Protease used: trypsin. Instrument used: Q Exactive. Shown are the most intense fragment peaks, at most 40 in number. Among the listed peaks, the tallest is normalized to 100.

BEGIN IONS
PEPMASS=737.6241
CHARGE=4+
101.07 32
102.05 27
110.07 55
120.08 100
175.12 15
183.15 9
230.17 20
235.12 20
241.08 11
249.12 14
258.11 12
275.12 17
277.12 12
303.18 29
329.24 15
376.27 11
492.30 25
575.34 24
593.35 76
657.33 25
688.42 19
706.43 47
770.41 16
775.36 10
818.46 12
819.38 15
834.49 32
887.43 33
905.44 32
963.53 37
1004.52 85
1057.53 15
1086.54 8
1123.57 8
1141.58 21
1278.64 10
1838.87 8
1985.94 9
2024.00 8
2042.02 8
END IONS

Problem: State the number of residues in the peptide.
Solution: Its length is 23 residues.

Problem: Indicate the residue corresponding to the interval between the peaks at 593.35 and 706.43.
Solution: Subtraction gives 113.08, which matches the residue mass of leucine or isoleucine (L/I) (113.08).

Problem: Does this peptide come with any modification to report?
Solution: Yes. Modification list: a TMT 6/10/11-plex tag on the N-terminus.

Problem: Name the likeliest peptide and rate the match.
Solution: [+229.1629]-VYTLQEFEEGMIHHPHLGAPEQR - almost certain

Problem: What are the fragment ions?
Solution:
  175.12 y1+
  303.18 y2+
  657.33 y6+
  770.41 y7+
  1004.52 y9+
  1141.58 y10+
  1278.64 y11+
  329.24 b1+
  492.30 b2+
  593.35 b3+
  706.43 b4+
  834.49 b5+
  963.53 b6+
  1123.57 y10-H2O+
  575.34 b3-H2O+
  688.42 b4-H2O+
  235.12 int. HP
  249.12 int. EF-CO
  258.11 int. QE
  275.12 int. HH
  277.12 int. EF
  101.07 imm(Q)
  102.05 imm(E)
  110.07 imm(H)
  120.08 imm(F)
  230.17 whole tag

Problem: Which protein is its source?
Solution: C2 domain-containing protein (NEMVEDRAFT_v1g170650, A7SHC3), residues 99 to 121.

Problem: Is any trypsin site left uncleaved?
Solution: No.

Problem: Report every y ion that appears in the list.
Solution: y1, y2, y6, y7, y9, y10 and y11.

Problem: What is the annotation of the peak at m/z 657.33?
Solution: The ion y6+ gives the peak at m/z 657.33; it corresponds to the last 6 residues (GAPEQR), charge 1+.